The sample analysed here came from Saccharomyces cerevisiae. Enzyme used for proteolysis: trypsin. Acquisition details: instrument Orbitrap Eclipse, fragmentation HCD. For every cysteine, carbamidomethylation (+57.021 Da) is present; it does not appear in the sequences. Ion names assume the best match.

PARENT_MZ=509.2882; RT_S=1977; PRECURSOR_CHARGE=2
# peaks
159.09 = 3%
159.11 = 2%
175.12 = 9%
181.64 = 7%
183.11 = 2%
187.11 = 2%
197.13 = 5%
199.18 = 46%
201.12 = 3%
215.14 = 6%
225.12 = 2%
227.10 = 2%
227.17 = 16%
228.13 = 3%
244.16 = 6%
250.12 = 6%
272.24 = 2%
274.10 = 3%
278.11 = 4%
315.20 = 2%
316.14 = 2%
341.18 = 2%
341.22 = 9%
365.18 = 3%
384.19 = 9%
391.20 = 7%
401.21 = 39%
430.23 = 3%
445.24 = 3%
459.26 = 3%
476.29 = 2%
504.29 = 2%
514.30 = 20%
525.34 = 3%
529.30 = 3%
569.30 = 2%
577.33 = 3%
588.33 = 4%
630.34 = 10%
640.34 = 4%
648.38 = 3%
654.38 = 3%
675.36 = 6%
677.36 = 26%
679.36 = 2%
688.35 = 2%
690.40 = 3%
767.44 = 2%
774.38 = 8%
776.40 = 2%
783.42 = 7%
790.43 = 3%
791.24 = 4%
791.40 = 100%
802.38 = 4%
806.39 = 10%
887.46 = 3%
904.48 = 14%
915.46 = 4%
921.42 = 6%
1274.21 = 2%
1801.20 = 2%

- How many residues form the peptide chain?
  8 residues in total.

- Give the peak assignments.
  y1 = 175.12 | y3 = 401.21 | y4 = 514.30 | y5 = 677.36 | y6 = 791.40 | y7 = 904.48 | b2 = 227.17 | b3 = 341.22 | y3-NH3 = 384.19 | y6-NH3 = 774.38 | y7-NH3 = 887.46 | a2 = 199.18 | int. PE = 227.10 | int. LN = 228.13 | int. NY-CO = 250.12 | int. NY = 278.11 | int. LNY = 391.20

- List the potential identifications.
  LLNYIPER
Match confidence: secure, 99%

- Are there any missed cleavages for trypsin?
  Missed cleavages: none.

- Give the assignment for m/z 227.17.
  The annotation at m/z 227.17 is b2, which stands for the first 2 residues (LL), charge 1+.